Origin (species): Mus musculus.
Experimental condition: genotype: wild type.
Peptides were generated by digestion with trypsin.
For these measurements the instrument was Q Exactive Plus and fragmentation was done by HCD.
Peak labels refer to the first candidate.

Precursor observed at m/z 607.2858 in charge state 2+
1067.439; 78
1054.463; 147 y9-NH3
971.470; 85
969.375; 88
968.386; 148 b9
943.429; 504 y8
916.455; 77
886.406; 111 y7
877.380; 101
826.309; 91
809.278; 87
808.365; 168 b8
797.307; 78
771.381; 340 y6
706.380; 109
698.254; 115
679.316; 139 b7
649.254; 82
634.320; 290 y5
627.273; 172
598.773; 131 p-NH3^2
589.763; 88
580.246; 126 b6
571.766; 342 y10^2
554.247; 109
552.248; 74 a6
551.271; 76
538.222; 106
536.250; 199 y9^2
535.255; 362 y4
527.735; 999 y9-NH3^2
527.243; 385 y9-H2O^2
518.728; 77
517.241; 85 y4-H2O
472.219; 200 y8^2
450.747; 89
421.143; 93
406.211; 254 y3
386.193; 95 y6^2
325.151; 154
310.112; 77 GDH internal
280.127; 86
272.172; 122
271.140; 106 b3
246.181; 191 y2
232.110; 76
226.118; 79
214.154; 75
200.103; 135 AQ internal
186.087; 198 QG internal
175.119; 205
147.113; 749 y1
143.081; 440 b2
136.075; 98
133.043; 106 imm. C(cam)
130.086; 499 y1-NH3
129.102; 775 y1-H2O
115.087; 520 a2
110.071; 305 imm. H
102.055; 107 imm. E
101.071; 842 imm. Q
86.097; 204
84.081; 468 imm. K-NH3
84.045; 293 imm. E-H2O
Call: AAQGDHVEC[Carbamidomethyl]VK
Est. probability: 0.99
PTMs: carbamidomethylation on C9
Molecular formula: C49H80N16O18S
Calculated monoisotopic mass: 1212.5557 Da
Precursor error: +1.1 ppm
Cleavages seen: 10 of 10
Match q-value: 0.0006
Protein match: Ankyrin-2 (Ank2, Q8C8R3)
Taxon: Mus musculus
Measured neutral mass: 1212.557 Da